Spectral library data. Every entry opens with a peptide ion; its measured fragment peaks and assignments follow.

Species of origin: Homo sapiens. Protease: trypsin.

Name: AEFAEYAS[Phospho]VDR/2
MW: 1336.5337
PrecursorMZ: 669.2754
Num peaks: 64
334.174 13
348.157 34 b3
348.185 14
355.069 15
355.093 12
382.177 13
402.188 13
419.194 27 b4
436.227 12
474.125 53
482.154 14
511.243 13
511.750 13
520.251 42 y9-H3PO4++
520.749 55
521.261 15
529.273 42 y5-H3PO4
531.523 14
548.232 23 b5
556.207 12 y4
556.223 25
556.230 12
559.278 14
560.731 13 y9-NH3++
565.276 16
569.236 16 y9++
587.212 12
597.787 13
611.323 17
619.830 16
620.784 31
620.792 13
627.252 34 y5
630.259 15
633.759 16 y10++
640.260 12
660.786 17
663.306 18
666.320 23
683.304 15 a6
692.334 62 y6-H3PO4
692.406 15
711.293 36 b6
725.873 14
753.336 17
753.353 45
782.340 16 b7
790.311 100 y6
790.335 13
803.378 22
866.438 42
874.413 15
884.518 12
892.405 21
892.420 25 y8-H3PO4
901.342 19 y7-H2O
919.353 56 y7
920.366 64
990.395 71 y8
1039.493 38 y9-H3PO4
1040.479 27
1109.466 24
1109.485 22
1137.463 40 y9
Estimated confidence: near certain, 99%

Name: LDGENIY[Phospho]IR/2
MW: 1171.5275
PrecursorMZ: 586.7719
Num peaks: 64
199.068 7
230.115 8
301.111 7
302.103 7
311.095 10
339.171 6
392.879 8
397.222 12
417.123 7
455.205 13
456.200 11
459.233 9
476.178 8
495.173 6
501.233 6 a5
512.201 8 b5-NH3
513.724 9
521.712 13 y8-NH3++
522.330 7
528.282 9
529.227 17 b5
530.219 5 y8++
531.231 69 y3
531.247 8
531.281 7
535.221 8
565.170 6
577.774 10 prec-H2O++
578.255 8 prec-NH3++
578.265 7
578.296 7
580.292 8
583.178 6
597.287 6
626.285 9
642.308 7 b6
644.317 80 y4
654.300 11
662.370 7
671.250 9
709.256 6
742.333 6
758.357 100 y5
758.385 26
758.400 16
852.363 7
869.392 17 y6-H2O
885.382 6
887.406 11 y6
888.409 13
898.373 9
908.409 6
944.427 100 y7
944.460 6
945.419 20
945.447 7
945.459 6
955.379 7
969.456 8
1041.432 15 y8-H2O
1041.571 8
1043.468 7
1059.452 81 y8
1059.488 12
Estimated confidence: near certain, 99%

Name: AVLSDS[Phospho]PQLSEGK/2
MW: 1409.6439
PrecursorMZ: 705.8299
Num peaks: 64
284.213 15
414.176 7
420.207 20 y4
421.220 11
439.123 16
468.242 12 b5-H2O
506.203 11
520.714 13 y9++
526.264 9
533.291 8 y5
534.290 13
540.180 16
542.779 17
549.787 18
555.287 8 b6-H3PO4
564.229 14 y10++
572.289 34
591.291 19
599.789 16
610.281 12
611.769 19 y11-H2O++
612.268 19 y11-NH3++
620.777 100 y11++
621.289 12
621.318 15 y12-H3PO4++
622.271 12
642.281 13
656.835 10
656.845 13 prec-H3PO4++
671.335 12
675.306 14
691.961 18
696.827 19 prec-H2O++
697.755 15
698.339 16
708.255 9
709.280 11
711.293 8
758.396 23 y7
758.425 11
759.358 9
795.292 7
827.407 15
907.392 9 y8-H2O
908.379 9 y8-NH3
908.421 10
924.333 9
926.403 9
942.450 14 y9-H3PO4
1029.486 39 y10-H3PO4
1030.474 9
1038.479 12
1040.435 17 y9
1048.436 8
1078.631 8
1127.463 51 y10
1128.425 7
1130.353 9
1143.570 11
1144.595 11
1189.503 9 b11-H2O
1240.543 42 y11
1240.565 8
1242.551 28
Estimated confidence: near certain, 99%

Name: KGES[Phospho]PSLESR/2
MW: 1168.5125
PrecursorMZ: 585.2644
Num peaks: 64
262.154 3 y2
297.156 3 b3-H2O
312.130 2
338.144 2
367.151 2
384.187 17 b4-H3PO4
385.154 2
402.616 3
441.176 2
452.171 2
482.168 8 b4
502.067 4
518.751 3
518.760 4
520.209 3
526.187 3
526.692 6
526.706 2
527.266 3
527.755 5
527.768 8
527.778 3
536.275 100 prec-H3PO4++
540.313 3
545.183 2
545.278 10
545.293 2
545.782 11
550.269 3
565.309 2
575.681 5
576.223 2
576.256 25 prec-H2O++
576.315 2
576.744 5 prec-NH3++
576.770 2
591.311 2 y5
596.269 3
646.313 2
650.310 2
671.406 2
681.354 3 b7-H3PO4
688.362 49 y6
688.392 4
689.289 3
757.376 2
757.386 8 y7-H3PO4
757.397 2
758.373 3
811.475 3
855.358 4 y7
867.479 2
886.428 6 y8-H3PO4
891.356 4 b8-NH3
908.391 4 b8
909.366 4
943.452 9 y9-H3PO4
953.426 2
962.456 3
971.449 4
1005.400 3
1041.420 7 y9
1041.437 2
1041.463 2
Estimated confidence: near certain, 99%